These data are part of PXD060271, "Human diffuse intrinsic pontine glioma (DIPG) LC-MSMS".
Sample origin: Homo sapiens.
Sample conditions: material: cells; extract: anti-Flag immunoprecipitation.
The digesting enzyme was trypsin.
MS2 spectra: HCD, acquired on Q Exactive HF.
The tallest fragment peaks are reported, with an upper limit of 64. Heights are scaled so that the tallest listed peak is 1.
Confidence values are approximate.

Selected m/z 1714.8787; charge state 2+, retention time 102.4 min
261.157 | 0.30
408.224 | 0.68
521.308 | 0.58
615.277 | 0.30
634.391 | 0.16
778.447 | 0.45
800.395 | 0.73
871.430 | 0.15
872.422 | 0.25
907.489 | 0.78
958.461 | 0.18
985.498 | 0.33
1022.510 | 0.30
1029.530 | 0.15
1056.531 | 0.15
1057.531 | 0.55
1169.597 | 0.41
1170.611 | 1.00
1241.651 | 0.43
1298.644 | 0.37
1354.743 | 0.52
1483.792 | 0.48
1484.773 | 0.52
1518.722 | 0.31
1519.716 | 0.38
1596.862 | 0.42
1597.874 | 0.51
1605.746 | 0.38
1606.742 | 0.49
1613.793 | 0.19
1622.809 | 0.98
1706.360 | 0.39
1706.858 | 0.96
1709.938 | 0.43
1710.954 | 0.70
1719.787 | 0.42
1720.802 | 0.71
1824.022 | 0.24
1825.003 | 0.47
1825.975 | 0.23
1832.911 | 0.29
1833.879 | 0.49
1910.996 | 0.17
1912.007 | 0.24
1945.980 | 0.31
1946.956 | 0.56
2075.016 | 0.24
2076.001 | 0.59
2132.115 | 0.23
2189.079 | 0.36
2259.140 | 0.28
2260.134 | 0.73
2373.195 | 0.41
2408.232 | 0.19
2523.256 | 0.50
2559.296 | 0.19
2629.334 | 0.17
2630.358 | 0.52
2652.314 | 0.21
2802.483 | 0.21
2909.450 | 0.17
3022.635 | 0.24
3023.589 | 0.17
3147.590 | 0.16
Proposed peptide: KPPTFGD[Carbamidomethyl]ASVIALELLNSGYEFDEGSIIFNK (25%) or [Carbamidomethyl]-KPPTFGDASVIALELLNSGYEFDEGSIIFNK (20%) or K[Carbamidomethyl]PPTFGDASVIALELLNSGYEFDEGSIIFNK (15%)
Annotated peaks (top candidate):
261.157 | 0.30 "y2"
408.224 | 0.68 "y3"
521.308 | 0.58 "y4"
615.277 | 0.30 "?"
634.391 | 0.16 "y5"
778.447 | 0.45 "y7"
800.395 | 0.73 "b7"
871.430 | 0.15 "b8"
872.422 | 0.25 "?"
907.489 | 0.78 "y8"
958.461 | 0.18 "b9"
985.498 | 0.33 "?"
1022.510 | 0.30 "y9"
1029.530 | 0.15 "?"
1056.531 | 0.15 "?"
1057.531 | 0.55 "b10"
1169.597 | 0.41 "y10"
1170.611 | 1.00 "b11"
1241.651 | 0.43 "b12"
1298.644 | 0.37 "y11"
1354.743 | 0.52 "b13"
1483.792 | 0.48 "b14"
1484.773 | 0.52 "?"
1518.722 | 0.31 "y13"
1519.716 | 0.38 "y13 isotope"
1596.862 | 0.42 "b15"
1597.874 | 0.51 "b15 isotope"
1605.746 | 0.38 "y14"
1606.742 | 0.49 "y14 isotope"
1613.793 | 0.19 "?"
1622.809 | 0.98 "?"
1706.360 | 0.39 "precursor-NH3 2+"
1706.858 | 0.96 "precursor-NH3 2+ isotope"
1709.938 | 0.43 "b16"
1710.954 | 0.70 "b16 isotope"
1719.787 | 0.42 "y15"
1720.802 | 0.71 "y15 isotope"
1824.022 | 0.24 "b17"
1825.003 | 0.47 "?"
1825.975 | 0.23 "?"
1832.911 | 0.29 "?"
1833.879 | 0.49 "?"
1910.996 | 0.17 "b18"
1912.007 | 0.24 "b18 isotope"
1945.980 | 0.31 "y17"
1946.956 | 0.56 "?"
2075.016 | 0.24 "y18"
2076.001 | 0.59 "?"
2132.115 | 0.23 "?"
2189.079 | 0.36 "?"
2259.140 | 0.28 "y20"
2260.134 | 0.73 "b21"
2373.195 | 0.41 "?"
2408.232 | 0.19 "?"
2523.256 | 0.50 "?"
2559.296 | 0.19 "?"
2629.334 | 0.17 "y24"
2630.358 | 0.52 "?"
2652.314 | 0.21 "?"
2802.483 | 0.21 "?"
2909.450 | 0.17 "?"
3022.635 | 0.24 "?"
3023.589 | 0.17 "?"
3147.590 | 0.16 "?"